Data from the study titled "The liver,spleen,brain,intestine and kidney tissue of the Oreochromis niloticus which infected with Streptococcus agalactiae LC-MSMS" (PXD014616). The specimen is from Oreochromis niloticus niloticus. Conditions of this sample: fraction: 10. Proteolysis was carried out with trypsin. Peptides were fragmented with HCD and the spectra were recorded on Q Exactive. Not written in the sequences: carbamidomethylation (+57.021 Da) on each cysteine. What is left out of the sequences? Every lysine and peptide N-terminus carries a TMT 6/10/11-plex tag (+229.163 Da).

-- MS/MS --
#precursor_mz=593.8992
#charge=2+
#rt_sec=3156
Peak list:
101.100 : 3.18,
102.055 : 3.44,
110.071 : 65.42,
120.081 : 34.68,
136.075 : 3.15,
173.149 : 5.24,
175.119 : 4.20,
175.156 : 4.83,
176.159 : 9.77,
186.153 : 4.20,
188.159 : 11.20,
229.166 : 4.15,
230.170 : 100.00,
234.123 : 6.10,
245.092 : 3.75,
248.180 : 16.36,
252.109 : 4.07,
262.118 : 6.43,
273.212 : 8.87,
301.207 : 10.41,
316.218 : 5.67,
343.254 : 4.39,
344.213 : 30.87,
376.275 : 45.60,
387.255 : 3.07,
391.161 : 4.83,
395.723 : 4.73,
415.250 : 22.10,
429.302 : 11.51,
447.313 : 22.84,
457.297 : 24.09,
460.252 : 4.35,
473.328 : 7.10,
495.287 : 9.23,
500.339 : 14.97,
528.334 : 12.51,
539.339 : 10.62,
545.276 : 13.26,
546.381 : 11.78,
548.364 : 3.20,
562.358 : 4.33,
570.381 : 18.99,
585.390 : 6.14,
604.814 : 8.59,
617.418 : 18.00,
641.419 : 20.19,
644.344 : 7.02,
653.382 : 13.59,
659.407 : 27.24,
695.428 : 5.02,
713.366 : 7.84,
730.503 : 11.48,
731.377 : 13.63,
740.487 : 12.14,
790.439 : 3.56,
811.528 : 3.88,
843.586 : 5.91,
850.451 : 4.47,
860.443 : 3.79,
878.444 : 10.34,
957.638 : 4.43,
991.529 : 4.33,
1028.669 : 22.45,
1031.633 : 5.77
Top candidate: NLLAVAK - very high, 99%
Modifications: only the fixed ones
Elemental formula: C49[13C]8H101N11[15N]2O13
Monoisotopic mass: 1185.7851 Da
Precursor error: -1.0 ppm
Bonds covered: 6 of 6
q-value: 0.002
Protein: Vesicle amine transport 1 (VAT1, I3IX29)
Position in protein: 310-316
Organism: Oreochromis niloticus
Observed mass: 1185.784 Da
Residues the ladder does not order: none
Assignments: y1 (376.275) | y2 (447.313) | y3 (546.381) | y4 (617.418) | y5 (730.503) | y6 (843.586) | b1 (344.213) | b2 (457.297) | b3 (570.381) | b4 (641.419) | b5 (740.487) | b6 (811.528) | a1 (316.218) | a2 (429.302) | p-NH3++ (585.390) | intact tag (230.170)